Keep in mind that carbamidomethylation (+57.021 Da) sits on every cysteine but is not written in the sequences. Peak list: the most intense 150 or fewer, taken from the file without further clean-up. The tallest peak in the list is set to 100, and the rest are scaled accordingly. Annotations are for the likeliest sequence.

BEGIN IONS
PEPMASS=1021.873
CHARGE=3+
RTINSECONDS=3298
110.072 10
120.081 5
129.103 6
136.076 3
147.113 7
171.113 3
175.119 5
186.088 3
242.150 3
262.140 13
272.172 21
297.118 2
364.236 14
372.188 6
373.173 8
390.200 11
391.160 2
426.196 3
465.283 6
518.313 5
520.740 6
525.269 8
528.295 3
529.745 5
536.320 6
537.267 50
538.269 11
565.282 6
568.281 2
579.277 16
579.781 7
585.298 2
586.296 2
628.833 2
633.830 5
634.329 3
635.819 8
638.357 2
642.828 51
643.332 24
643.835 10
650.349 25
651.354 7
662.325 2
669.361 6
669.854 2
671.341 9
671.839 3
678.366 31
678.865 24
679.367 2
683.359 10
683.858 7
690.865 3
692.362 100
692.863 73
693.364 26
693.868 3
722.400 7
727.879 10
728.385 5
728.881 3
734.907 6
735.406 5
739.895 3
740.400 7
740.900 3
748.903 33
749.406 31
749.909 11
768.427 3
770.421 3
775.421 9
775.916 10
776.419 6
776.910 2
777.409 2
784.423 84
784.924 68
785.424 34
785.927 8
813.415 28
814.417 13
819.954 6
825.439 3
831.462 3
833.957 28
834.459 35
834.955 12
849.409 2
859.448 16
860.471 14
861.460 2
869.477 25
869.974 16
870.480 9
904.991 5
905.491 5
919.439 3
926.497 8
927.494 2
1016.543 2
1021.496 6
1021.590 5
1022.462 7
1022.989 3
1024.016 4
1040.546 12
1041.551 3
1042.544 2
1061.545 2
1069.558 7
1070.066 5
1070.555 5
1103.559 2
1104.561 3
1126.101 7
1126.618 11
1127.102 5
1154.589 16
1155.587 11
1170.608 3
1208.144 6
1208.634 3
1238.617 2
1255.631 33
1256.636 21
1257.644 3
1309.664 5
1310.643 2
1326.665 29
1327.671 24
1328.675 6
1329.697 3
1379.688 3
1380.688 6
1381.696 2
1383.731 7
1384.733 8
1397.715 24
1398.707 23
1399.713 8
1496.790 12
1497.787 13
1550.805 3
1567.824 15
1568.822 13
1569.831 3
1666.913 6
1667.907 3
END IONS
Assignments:
110.07 → immonium H
120.08 → immonium F
129.10 → y1-H2O
136.08 → immonium Y
147.11 → y1
171.11 → internal AV
242.15 → internal AVA
262.14 → y2
364.24 → b3
372.19 → y3-H2O
373.17 → y3-NH3
390.20 → y3
391.16 → internal FQD
426.20 → internal PVDN
465.28 → b4
518.31 → b5-H2O
525.27 → internal PVDNV
528.30 → b9^2
536.32 → b5
537.27 → y4
538.27 → y4 M+1
633.83 → b11-H2O^2
634.33 → b11-H2O^2 M+1
642.83 → b11^2
643.33 → b11^2 M+1
643.84 → b11^2 M+2
650.35 → y5
651.35 → y5 M+1
683.36 → b12-H2O^2
683.86 → b12-H2O^2 M+1
692.36 → b12^2
692.86 → b12^2 M+1
693.36 → b12^2 M+2
693.87 → b12^2 M+3
722.40 → b6
739.90 → b13-H2O^2
740.40 → b13-NH3^2
740.90 → b13-NH3^2 M+1
748.90 → b13^2
749.41 → b13^2 M+1
749.91 → b13^2 M+2
775.42 → b14-H2O^2
775.92 → b14-NH3^2
776.42 → b14-NH3^2 M+1
784.42 → b14^2
784.92 → b14^2 M+1
785.42 → b14^2 M+2
785.93 → b14^2 M+3
813.42 → y6
814.42 → y6 M+1
825.44 → b15-NH3^2
831.46 → a7
833.96 → b15^2
834.46 → b15^2 M+1
834.96 → b15^2 M+2
859.45 → b7
860.47 → b16-H2O^2
869.48 → b16^2
869.97 → b16^2 M+1
870.48 → b16^2 M+2
904.99 → b17^2
905.49 → b17^2 M+1
926.50 → y7
927.49 → y7 M+1
1040.55 → y8
1041.55 → y8 M+1
1069.56 → b20^2
1070.07 → b20^2 M+1
1126.10 → b21^2
1154.59 → y9
1155.59 → y9 M+1
1170.61 → b10
1238.62 → y10-NH3
1255.63 → y10
1256.64 → y10 M+1
1257.64 → y10 M+2
1326.67 → y11
1327.67 → y11 M+1
1328.68 → y11 M+2
1379.69 → y12-H2O
1380.69 → y12-NH3
1381.70 → y12-NH3 M+1
1383.73 → b12
1384.73 → b12 M+1
1397.72 → y12
1398.71 → y12 M+1
1399.71 → y12 M+2
1496.79 → b13
1497.79 → b13 M+1
1550.81 → b14-NH3
1567.82 → b14
1568.82 → b14 M+1
1569.83 → b14 M+2
1666.91 → b15
1667.91 → b15 M+1
Sequence: ILHTAWHPVDNVIAVAATNNLYIFQDK
Reliability: very strong, 99%
Competing matches: none
Modified residues: none
Molecular formula: C142H215N37O39
Theoretical neutral mass: 3062.5978 Da
Backbone bonds with an ion: 23 of 26
Species: Homo sapiens
Neutral mass: 3062.597 Da

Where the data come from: The origin of the sample is Homo sapiens. The proteins were cleaved with trypsin. These are HCD spectra.